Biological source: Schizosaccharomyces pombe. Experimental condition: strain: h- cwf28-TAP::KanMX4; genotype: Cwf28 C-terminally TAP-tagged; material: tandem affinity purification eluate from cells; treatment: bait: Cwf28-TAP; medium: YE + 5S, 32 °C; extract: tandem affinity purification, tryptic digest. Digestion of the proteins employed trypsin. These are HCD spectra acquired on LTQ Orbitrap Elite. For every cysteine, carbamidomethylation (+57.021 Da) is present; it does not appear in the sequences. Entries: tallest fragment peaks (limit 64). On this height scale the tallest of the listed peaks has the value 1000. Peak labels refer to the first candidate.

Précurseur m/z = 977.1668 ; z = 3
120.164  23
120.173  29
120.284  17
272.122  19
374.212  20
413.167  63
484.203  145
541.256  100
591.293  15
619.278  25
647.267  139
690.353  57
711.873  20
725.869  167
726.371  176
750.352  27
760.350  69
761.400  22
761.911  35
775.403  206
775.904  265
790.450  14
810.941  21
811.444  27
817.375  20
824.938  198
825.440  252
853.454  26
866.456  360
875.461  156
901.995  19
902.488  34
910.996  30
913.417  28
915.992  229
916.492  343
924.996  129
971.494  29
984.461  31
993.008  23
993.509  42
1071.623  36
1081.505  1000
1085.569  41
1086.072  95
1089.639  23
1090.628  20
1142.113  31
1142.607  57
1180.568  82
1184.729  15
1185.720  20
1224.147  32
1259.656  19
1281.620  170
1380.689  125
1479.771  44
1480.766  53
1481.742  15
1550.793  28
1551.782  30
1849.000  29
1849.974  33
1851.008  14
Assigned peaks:
| m/z | ion |
|---|---|
| 272.12 | internal-AEA |
| 374.21 | y3 |
| 413.17 | b4 |
| 484.20 | b5 |
| 541.26 | y9++ |
| 647.27 | b6 |
| 690.35 | b13++ |
| 725.87 | b14++ |
| 726.37 | b14++ isotope |
| 750.35 | y6 |
| 760.35 | b7 |
| 775.40 | b15++ |
| 775.90 | y14++ |
| 817.38 | b8 |
| 824.94 | b16++ |
| 825.44 | b16++ isotope |
| 866.46 | b17-H2O++ |
| 875.46 | b17++ |
| 913.42 | y7 |
| 915.99 | b18-H2O++ |
| 916.49 | b18-H2O++ isotope |
| 925.00 | b18++ |
| 971.49 | prec-NH3+++ |
| 984.46 | y8 |
| 993.01 | y18++ |
| 993.51 | y18++ isotope |
| 1081.51 | y9 |
| 1085.57 | y20++ |
| 1086.07 | y20++ isotope |
| 1142.11 | y21++ |
| 1142.61 | y21++ isotope |
| 1180.57 | y10 |
| 1281.62 | y11 |
| 1380.69 | y12 |
| 1479.77 | y13 |
| 1480.77 | y13 isotope |
| 1550.79 | y14 |
Peptide call: [-17.0265]-QTAEAYLGKPVTHAVVTVPAYFNDAQR (prob. 0.99)
Modifications: cyclisation to pyroglutamate on the N-terminus
Elemental formula: C133H201N35O40
Calculated monoisotopic mass: 2928.4770 Da
Mass error: +0.5 ppm
Matched intensity: 89%
Bonds covered: 16 of 26
Source protein: Endoplasmic reticulum chaperone BiP (bip1, P36604)
Protein positions: 160-186
Protein's organism: Schizosaccharomyces pombe
Precursor neutral mass: 2928.479 Da
Order not shown by the fragments: Q1-E4, P10-H13, F22-D24, A25-R27